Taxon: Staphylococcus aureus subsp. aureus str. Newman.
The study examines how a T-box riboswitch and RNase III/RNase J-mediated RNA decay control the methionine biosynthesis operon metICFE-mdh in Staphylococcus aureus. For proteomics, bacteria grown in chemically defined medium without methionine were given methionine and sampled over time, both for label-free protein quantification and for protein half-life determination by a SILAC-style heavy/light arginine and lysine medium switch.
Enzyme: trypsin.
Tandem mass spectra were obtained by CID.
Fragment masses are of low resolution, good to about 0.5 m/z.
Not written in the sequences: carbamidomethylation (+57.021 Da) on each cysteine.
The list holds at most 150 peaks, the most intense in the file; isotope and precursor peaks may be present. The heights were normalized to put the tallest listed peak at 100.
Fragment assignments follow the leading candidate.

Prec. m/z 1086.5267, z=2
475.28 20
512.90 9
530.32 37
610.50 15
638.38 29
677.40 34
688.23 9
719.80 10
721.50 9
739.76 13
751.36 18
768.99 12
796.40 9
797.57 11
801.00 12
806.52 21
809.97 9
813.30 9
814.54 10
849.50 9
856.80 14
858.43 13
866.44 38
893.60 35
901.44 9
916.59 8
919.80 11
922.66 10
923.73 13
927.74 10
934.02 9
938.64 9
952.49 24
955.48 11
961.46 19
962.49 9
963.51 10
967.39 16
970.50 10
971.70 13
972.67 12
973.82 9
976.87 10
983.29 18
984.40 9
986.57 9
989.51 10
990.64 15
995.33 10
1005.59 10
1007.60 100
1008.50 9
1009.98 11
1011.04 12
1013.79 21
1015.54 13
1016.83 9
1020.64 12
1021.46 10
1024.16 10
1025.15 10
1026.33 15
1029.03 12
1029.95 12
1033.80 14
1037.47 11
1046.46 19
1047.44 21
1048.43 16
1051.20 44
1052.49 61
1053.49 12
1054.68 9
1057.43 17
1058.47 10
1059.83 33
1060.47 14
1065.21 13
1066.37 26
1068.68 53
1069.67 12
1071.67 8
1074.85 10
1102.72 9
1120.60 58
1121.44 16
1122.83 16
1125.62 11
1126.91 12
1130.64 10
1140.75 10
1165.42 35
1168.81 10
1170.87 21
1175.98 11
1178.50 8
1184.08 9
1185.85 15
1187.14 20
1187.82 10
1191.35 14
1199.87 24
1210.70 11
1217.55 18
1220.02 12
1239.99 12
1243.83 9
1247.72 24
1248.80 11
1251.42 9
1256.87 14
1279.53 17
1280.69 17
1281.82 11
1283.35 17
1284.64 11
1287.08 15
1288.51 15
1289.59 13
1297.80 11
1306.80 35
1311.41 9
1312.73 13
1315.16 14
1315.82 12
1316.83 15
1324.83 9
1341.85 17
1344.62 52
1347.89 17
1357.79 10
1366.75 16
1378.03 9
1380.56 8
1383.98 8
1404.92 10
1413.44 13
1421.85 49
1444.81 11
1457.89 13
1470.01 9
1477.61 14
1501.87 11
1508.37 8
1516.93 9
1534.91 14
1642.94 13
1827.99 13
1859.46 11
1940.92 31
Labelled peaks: none
ID: unknown
Measured neutral mass: 2171.039 Da